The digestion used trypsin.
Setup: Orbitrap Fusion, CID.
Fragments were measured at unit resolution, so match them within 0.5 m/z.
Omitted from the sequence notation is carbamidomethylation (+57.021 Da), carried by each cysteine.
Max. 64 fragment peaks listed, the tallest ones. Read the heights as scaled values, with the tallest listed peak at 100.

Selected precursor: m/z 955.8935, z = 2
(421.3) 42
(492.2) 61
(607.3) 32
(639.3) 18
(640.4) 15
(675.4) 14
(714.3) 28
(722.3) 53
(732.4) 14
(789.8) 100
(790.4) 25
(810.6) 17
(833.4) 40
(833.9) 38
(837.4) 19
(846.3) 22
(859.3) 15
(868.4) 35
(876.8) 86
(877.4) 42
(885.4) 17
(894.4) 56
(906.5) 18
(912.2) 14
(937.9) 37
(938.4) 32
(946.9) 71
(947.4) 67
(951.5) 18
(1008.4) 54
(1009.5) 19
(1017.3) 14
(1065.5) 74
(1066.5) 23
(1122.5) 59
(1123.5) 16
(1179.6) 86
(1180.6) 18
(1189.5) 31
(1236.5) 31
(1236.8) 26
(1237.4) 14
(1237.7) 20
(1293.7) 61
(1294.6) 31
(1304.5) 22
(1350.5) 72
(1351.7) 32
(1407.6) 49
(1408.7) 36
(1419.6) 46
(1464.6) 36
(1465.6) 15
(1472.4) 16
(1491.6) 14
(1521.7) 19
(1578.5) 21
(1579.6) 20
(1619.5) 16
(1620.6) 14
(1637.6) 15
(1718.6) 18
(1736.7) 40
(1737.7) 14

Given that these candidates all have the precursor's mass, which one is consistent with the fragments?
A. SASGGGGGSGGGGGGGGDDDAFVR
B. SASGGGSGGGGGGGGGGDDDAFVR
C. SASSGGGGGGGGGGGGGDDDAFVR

SASSGGGGGGGGGGGGGDDDAFVR, option C.

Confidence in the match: 0.99
Peak identities: y20++ = 789.8, y22++ = 876.8, y13 = 1179.6, y11 = 1065.5, y16 = 1350.5, p-H2O++ = 946.9, y4 = 492.2, y15 = 1293.7, y12 = 1122.5, y8 = 894.4, y10 = 1008.4, y6 = 722.3, y17 = 1407.6, b20 = 1419.6, y3 = 421.3, b23 = 1736.7, y21++ = 833.4, y18 = 1464.6, y17 isotope = 1408.7, y5 = 607.3, y16 isotope = 1351.7, y14 = 1236.5, y15 isotope = 1294.6, b18 = 1189.5, b11-H2O = 714.3, y11 isotope = 1066.5, b19 = 1304.5, b13 = 846.3, y20 = 1578.5, y20 isotope = 1579.6, y10 isotope = 1009.5, y19 = 1521.7, y7 = 837.4, y13 isotope = 1180.6, y9 = 951.5, b23-H2O = 1718.6, b14-H2O = 885.4, y12 isotope = 1123.5, b22 = 1637.6, y18 isotope = 1465.6, b23 isotope = 1737.7, b11 = 732.4, b16 = 1017.3, b10 = 675.4